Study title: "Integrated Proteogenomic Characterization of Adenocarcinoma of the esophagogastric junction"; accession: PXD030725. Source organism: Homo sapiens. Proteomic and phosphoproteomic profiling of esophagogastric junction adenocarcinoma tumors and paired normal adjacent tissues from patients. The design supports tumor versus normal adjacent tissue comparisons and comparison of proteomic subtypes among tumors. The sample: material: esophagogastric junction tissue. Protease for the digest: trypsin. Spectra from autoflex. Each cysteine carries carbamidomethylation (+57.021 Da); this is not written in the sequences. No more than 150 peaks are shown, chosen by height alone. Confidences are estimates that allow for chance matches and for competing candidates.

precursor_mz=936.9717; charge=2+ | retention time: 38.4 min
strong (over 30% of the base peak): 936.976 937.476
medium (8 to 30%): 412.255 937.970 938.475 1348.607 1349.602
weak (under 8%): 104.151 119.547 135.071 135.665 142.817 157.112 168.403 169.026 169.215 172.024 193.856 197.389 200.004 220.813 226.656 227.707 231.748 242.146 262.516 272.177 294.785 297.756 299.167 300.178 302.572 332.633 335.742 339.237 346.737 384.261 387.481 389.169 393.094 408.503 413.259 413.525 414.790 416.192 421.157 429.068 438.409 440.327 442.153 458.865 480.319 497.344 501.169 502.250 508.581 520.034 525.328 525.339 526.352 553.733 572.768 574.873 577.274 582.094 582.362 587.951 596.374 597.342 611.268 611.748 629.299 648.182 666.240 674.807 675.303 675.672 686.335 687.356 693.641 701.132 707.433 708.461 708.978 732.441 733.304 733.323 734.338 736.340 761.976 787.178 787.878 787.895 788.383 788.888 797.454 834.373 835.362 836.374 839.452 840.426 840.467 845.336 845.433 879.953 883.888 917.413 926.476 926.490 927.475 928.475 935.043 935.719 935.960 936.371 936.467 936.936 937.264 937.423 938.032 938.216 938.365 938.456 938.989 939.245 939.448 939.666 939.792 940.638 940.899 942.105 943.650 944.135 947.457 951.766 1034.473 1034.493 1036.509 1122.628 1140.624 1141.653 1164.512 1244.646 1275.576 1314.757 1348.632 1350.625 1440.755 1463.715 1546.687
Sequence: GGAIIIGQESITYHNGDK
Assignment confidence: very high
Calculated mass: 1871.9377 Da | Cleavages seen: 10 of 17 | Organism: Homo sapiens | Observed mass: 1871.929 Da | Peptide ends: one end was not made by the enzyme | Order not shown by the fragments: A3-I4, Q8-E9, Y13-H14, N15-K18
Ion assignments: 733.32 is y6+; 834.37 is y7+ +T; 947.46 is y8+ +I; 1034.49 is y9+ +S; 1348.61 is y12+ +GQE; 674.81 is y12++; 787.90 is y14++ +II; 879.95 is y16++ +AI; 299.17 is b4+; 412.26 is b5+ +I; 525.34 is b6+ +I; 582.36 is b7+ +G; 839.45 is b9+ +QE; 926.49 is b10+ +S; 1140.62 is b12+ +IT; 1440.76 is b14+ +YH; 1122.63 is b12-H2O+; 384.26 is a5+; 497.34 is a6+; 928.48 is p-NH3++; 936.98 is p++; 413.26 is b5+ iso1; 675.30 is y12++ iso1; 937.48 is p++ iso1; 937.97 is p++ iso2; 1349.60 is y12+ iso1